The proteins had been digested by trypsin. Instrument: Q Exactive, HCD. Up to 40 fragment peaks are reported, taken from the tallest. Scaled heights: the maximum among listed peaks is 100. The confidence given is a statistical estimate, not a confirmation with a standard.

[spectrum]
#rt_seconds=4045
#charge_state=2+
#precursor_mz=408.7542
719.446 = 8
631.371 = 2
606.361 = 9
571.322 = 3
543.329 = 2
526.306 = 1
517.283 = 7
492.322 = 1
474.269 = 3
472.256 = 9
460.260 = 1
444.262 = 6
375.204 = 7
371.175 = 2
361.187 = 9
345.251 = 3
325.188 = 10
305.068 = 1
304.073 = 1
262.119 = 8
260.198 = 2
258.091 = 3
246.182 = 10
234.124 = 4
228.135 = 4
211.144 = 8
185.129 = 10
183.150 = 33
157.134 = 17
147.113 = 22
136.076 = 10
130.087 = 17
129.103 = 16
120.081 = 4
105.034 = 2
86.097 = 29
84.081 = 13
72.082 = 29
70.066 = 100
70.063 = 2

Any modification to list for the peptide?
No modification to report.

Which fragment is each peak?
70.066 immonium P | 183.150 a2 | 86.097 immonium L/I | 72.082 immonium V | 147.113 y1 | 130.087 y1-NH3 | 129.103 y1-H2O | 84.081 immonium K-NH3 | 246.182 y2 | 325.188 b3 | 361.187 NFV internal | 606.361 y5 | 472.256 b4 | 262.119 NF internal | 211.144 b2 | 719.446 y6 | 375.204 LNF internal | 444.262 a4 | 234.124 NF-CO internal | 228.135 LN internal | 120.081 immonium F | 571.322 b5 | 474.269 LNFV internal | 345.251 y3 | 543.329 a5 | 492.322 y4 | 460.260 NFVV internal

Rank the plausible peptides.
- PLNFVVK, probability 99%

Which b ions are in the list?
b2, b3, b4 and b5.